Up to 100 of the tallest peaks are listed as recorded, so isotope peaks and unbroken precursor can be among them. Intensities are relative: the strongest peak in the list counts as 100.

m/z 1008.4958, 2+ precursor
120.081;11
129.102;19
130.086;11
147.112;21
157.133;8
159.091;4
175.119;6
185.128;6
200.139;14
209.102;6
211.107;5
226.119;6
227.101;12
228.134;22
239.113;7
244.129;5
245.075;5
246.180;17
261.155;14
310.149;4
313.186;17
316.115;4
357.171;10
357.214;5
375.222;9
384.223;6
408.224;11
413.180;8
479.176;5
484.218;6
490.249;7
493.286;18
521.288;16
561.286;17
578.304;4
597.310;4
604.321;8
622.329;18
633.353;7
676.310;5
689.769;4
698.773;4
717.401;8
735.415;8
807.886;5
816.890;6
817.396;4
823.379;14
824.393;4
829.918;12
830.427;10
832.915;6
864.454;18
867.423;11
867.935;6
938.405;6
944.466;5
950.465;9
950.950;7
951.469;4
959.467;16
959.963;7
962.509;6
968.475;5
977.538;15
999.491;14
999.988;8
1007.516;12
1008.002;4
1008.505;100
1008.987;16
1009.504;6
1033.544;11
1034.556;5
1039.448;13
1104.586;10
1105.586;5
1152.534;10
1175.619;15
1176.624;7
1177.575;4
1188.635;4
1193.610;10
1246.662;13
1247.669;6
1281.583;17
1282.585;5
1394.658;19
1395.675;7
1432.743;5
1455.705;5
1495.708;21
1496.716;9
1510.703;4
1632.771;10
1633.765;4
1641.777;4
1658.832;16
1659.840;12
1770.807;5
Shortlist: {"ALQAHTIEITDFDADEVK": "99%"}
PTMs: none; Calculated monoisotopic mass: 2014.9848 Da; Precursor mass error: -3.8 ppm; Bond coverage: 16 of 17; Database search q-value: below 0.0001; Taxon: Mus musculus
Identified fragments: 120.081 F immonium, 129.102 y1-H2O, 130.086 y1-NH3, 147.112 y1, 157.133 a2, 185.128 b2, 209.102 internal AH, 239.113 internal HT, 245.075 internal DE, 246.180 y2, 310.149 internal AHT, 313.186 b3, 316.115 internal ADE, 357.214 y3-H2O, 375.222 y3, 384.223 b4, 479.176 internal TDFD, 490.249 y4, 561.286 y5, 597.310 b11++, 604.321 b6-H2O, 622.329 b6, 676.310 y6, 717.401 b7-H2O, 735.415 b7, 807.886 y14-H2O++, 816.890 y14++, 817.396 y14++ 13C, 823.379 y7, 864.454 b8, 938.405 y8, 977.538 b9, 999.491 p-H2O++, 999.988 p-H2O++ 13C, 1039.448 y9, 1152.534 y10, 1193.610 b11, 1281.583 y11, 1282.585 y11 13C, 1394.658 y12, 1455.705 b13, 1495.708 y13, 1496.716 y13 13C, 1632.771 y14, 1633.765 y14 13C, 1641.777 b15, 1770.807 b16

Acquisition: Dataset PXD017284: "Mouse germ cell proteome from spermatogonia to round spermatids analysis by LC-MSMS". The sample derives from Mus musculus. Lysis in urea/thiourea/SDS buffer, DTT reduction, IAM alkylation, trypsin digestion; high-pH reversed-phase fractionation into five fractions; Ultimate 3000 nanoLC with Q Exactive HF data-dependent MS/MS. Sample conditions: material: male germ cells; time: round spermatids; fraction: fraction 1. The enzyme used for digestion was trypsin. The mass spectrometer used was Q Exactive HF, with HCD as the fragmentation method.